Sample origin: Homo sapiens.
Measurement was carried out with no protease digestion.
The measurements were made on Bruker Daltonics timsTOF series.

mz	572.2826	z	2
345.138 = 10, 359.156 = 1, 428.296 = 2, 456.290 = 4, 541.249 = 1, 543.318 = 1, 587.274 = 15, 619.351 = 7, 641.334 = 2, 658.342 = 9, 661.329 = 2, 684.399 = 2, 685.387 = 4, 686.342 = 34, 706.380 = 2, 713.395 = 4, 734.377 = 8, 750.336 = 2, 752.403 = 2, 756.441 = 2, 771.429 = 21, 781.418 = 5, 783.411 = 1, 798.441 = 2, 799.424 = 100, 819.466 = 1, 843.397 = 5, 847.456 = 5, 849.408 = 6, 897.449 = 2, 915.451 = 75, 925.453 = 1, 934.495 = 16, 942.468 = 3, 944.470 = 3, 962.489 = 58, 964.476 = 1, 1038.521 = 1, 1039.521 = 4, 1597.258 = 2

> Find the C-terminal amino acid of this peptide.
It is tyrosine (Y).

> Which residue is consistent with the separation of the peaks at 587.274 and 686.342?
Peak-to-peak difference 99.068; matches valine (V), residue mass 99.068.

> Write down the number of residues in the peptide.
9 residues long.

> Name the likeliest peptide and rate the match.
DLDSRVLYY (prob. 0.99)

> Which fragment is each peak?
345.14: y2, 456.29: internal SRVL, 587.27: b5, 658.34: a6, 686.34: b6, 713.40: y5, 771.43: a7, 781.42: b7-H2O, 799.42: b7, 897.45: y7-H2O, 915.45: y7, 934.50: a8, 944.47: b8-H2O, 962.49: b8